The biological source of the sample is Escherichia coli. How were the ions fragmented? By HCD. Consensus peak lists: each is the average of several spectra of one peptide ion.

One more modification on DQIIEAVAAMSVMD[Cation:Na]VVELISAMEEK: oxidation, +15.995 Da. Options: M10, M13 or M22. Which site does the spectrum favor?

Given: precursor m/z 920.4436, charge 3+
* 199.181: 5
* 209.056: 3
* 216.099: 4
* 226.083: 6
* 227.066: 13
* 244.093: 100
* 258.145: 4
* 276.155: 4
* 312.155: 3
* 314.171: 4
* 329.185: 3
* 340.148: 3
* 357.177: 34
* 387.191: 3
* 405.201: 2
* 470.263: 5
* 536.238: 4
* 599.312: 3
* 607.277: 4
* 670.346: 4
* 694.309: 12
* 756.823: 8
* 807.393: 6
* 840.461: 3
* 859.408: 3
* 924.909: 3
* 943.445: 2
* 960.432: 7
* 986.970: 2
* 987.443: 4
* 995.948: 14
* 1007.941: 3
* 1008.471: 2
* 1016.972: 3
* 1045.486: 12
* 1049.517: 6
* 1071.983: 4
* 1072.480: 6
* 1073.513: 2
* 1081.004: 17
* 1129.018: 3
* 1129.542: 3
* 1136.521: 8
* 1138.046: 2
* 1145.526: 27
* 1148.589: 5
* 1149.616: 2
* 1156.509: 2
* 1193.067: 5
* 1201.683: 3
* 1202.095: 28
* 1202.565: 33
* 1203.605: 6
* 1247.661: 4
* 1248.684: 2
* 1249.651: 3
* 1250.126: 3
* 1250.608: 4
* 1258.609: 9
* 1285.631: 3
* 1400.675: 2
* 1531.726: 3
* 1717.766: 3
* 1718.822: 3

The answer is M13, corresponding to DQIIEAVAAMSVM[Oxidation]D[Cation:Na]VVELISAMEEK. y15++ at 859.408, b11 at 1129.542 and y15 at 1717.766 will fit M13 but will not fit M10. The observation of y6 at 694.309, y9 at 1049.517 and y10 at 1148.589 is consistent with M13 and inconsistent with M22.

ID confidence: probable, 85%
Other contenders: DQIIEAVAAM[Oxidation]SVMDVVELISAMEEK with a sodium ion in place of a proton (+21.982 Da) (unlocalised) (unlikely, 10%)
Fragment annotation for the leading candidate:
ion	m/z
b2	244.093
b3	357.177
y22++	1202.095
y21++	1145.526
y20++	1081.004
y18++	995.948
b2-NH3	227.066
y6	694.309
y19++	1045.486
y23++	1258.609
y21-H2O++	1136.521
y17++	960.432
y9	1049.517
y7	807.393
y20-NH3++	1072.480
b2-H2O	226.083
b4	470.263
y22-H2O++	1193.067
y10	1148.589
y2-H2O	258.145
y11	1247.661
a2	216.099
b6	670.346
int(IEA)	314.171
y2	276.155
y4	536.238
y20-H2O++	1071.983
y18-NH3++	987.443
y23-NH3++ 13C	1250.608
y5	607.277
b3-NH3	340.148
y16++	924.909
y15	1717.766
y3-H2O	387.191
y15++	859.408
b11	1129.542
b8	840.461
y23-H2O++	1249.651
y23-NH3++	1250.126
b5	599.312
a3	329.185
y13	1531.726
y11 13C	1248.684
y3	405.201
y18-H2O++	986.970